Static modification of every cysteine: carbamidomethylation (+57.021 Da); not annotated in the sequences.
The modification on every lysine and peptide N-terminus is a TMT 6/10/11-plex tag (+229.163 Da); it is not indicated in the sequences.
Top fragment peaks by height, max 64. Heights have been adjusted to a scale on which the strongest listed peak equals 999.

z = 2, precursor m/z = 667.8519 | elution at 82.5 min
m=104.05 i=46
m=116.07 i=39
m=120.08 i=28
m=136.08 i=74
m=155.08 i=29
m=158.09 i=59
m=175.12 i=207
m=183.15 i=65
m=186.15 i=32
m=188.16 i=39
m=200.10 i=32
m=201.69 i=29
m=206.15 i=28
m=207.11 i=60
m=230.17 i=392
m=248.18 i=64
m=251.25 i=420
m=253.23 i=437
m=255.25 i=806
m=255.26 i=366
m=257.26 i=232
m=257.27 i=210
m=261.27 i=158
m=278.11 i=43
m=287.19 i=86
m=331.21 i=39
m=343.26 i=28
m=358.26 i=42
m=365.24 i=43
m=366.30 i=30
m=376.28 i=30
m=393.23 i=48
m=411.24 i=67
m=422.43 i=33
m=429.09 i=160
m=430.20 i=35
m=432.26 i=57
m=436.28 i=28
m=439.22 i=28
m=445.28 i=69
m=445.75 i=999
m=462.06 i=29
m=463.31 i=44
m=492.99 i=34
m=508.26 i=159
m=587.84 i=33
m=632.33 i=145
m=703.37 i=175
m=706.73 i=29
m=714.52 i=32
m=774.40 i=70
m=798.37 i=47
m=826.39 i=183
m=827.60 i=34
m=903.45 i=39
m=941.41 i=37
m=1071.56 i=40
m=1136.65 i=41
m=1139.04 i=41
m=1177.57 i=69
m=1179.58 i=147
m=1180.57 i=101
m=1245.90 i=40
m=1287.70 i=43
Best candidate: GVMDAAETGVR, 0.90
Intensity explained: 19% | Bonds covered: 7 of 10 | Observed mass: 1333.689 Da
Fragment assignments: 230.17 whole tag; 175.12 y1; 703.37 b5; 632.33 b4; 287.19 b1; 774.40 b6; 158.09 y1-NH3; 432.26 y4; 104.05 Imm-M; 358.26 a2; 331.21 y3; 903.45 b7

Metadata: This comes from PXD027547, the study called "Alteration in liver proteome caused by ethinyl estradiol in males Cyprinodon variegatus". Sample origin: Cyprinodon variegatus. Sample details: run type: fraction series; material: liver; sex: male; TMT mix: 5 ethinyl estradiol 100 ng/L pools and 5 solvent control (DMSO) pools; time: 7 days exposure. The digesting enzyme was trypsin. Which instrument? LTQ Orbitrap Elite.